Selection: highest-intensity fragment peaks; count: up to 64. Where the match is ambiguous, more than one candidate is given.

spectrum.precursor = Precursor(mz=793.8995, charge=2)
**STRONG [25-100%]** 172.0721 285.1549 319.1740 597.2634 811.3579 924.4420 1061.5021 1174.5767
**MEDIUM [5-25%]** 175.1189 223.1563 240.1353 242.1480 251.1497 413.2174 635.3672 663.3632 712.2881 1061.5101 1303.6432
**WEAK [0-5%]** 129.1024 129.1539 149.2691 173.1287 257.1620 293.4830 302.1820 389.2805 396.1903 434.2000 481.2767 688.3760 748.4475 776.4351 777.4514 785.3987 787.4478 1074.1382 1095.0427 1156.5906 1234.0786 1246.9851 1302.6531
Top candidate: GNLQLHLVDYDSGR
Chance of being right: 99%
Elemental formula: C68H107N21O23; Error: -0.3 ppm; Cleavages seen: 11 of 13; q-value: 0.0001
Explained peaks: [(175.12, "y1"), (319.17, "y3"), (434.20, "y4"), (597.26, "y5"), (712.29, "y6"), (811.36, "y7"), (924.44, "y8"), (1061.50, "y9"), (1174.58, "y10"), (1302.65, "y11"), (172.07, "b2"), (285.15, "b3"), (413.22, "b4"), (663.36, "b6"), (776.44, "b7"), (1156.59, "y10-H2O"), (396.19, "b4-NH3"), (257.16, "a3"), (635.37, "a6"), (748.45, "a7"), (785.40, "p-NH3++"), (223.16, "internal LH-CO"), (242.15, "internal LQ"), (251.15, "internal LH")]

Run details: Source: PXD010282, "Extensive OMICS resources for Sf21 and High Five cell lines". Species listed for the study: Spodoptera frugiperda and Trichoplusia ni. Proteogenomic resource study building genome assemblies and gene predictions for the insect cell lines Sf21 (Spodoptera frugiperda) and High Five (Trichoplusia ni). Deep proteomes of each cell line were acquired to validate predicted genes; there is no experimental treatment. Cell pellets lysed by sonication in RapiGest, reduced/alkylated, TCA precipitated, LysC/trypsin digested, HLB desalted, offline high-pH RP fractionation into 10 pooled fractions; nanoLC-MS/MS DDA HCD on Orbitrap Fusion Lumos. The sample: strain: High Five; material: cells; extract: tryptic peptides, high pH reversed-phase prefractionated; method: MaxQuant Andromeda peak list, HCD FTMS. Protein digestion was performed with trypsin. The peak lists were processed by MaxQuant, which moves fragments of known charge to their 1+ m/z.